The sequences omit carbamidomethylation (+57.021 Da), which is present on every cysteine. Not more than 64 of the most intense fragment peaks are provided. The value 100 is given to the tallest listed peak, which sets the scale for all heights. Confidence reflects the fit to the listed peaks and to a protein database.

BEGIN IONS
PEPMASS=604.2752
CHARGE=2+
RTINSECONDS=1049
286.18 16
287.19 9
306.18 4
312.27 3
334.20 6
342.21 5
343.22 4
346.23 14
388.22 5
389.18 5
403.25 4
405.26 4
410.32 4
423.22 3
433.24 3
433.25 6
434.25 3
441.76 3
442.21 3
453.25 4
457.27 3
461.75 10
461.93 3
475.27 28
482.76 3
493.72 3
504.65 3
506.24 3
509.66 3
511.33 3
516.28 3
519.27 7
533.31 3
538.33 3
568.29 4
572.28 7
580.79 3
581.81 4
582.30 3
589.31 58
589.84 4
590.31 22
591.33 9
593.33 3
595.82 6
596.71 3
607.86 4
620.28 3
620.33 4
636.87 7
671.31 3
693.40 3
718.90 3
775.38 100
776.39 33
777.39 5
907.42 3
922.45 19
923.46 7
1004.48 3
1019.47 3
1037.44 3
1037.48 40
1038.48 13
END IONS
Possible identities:
  GIDFWNENGR (almost certain, 99%)
Calculated monoisotopic mass: 1206.5418 Da | Mass error: -4.9 ppm | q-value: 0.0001 | Protein match: Dolichyl-phosphate-mannose--protein mannosyltransferase 5 (PMT5, P52867) | Position in protein: 566-575 | Stretches of unproven order: G1-I2, N8-R10
Matched peaks:
ion	m/z
b3	286.18
y3	346.23
a4	405.26
b4	433.25
y4-H2O	457.27
y7(2+)	461.75
y4	475.27
y5-NH3	572.28
y5	589.31
y6	775.38
y6 iso1	776.39
y7	922.45
y7 iso1	923.46
y8-H2O	1019.47
y8	1037.48
y8 iso1	1038.48

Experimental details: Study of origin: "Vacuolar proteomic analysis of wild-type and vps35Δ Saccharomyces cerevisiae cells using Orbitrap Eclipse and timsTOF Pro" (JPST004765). Taxonomy: Saccharomyces cerevisiae. Label-free proteomics of vacuoles isolated from wild-type and vps35Δ (retromer-deficient) Saccharomyces cerevisiae BY4741 cells harvested at stationary phase. The aim is to identify retromer cargoes that accumulate on vacuoles when retromer fails and that promote vacuolar membrane curvature linked to lipid droplet degradation. The sample: strain: BY4741; material: isolated vacuoles; genotype: vps35 deletion; time: stationary phase. Digestion: trypsin. Fragment m/z values are accurate only to about 0.5.